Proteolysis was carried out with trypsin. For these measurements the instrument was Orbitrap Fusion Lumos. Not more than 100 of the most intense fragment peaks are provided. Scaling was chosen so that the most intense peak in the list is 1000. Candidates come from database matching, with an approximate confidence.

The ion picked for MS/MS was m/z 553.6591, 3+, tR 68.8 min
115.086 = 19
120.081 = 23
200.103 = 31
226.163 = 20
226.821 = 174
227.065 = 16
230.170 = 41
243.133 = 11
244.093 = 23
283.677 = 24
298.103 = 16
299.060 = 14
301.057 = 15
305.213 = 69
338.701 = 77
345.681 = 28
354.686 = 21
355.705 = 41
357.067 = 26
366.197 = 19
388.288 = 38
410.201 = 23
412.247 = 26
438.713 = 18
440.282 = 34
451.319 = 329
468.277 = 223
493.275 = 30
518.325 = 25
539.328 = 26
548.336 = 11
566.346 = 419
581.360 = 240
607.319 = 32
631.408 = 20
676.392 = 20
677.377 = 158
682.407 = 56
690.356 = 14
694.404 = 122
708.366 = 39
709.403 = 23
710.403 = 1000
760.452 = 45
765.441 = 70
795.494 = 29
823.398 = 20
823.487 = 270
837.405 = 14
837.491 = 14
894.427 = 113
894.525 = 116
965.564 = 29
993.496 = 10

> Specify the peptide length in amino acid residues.
Peptide length = 9 residues.

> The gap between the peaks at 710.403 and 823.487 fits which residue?
For a gap of 113.084, the match is leucine or isoleucine (L/I), with residue mass 113.084.

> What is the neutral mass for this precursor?
1657.955 Da, obtained as 3 × (m/z − 1.00728).

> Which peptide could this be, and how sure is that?
[+304.2071]-YLELAAQDK[+304.2071]
Probability: 0.99

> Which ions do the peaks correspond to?
451.319 y1
226.163 y1++
566.346 y2
283.677 y2++
694.404 y3
765.441 y4
468.277 b1
581.360 b2
710.403 b3
823.487 b4
894.525 b5
965.564 b6
548.336 y2-H2O
676.392 y3-H2O
677.377 y3-NH3
338.701 y3-H2O++
440.282 a1
682.407 a3
795.494 a4
200.103 int. AQ
243.133 int. LE
244.093 int. QD
305.213 whole tag

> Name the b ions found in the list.
b1, b2, b3, b4, b5 and b6.

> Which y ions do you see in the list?
y1, y2, y3 and y4.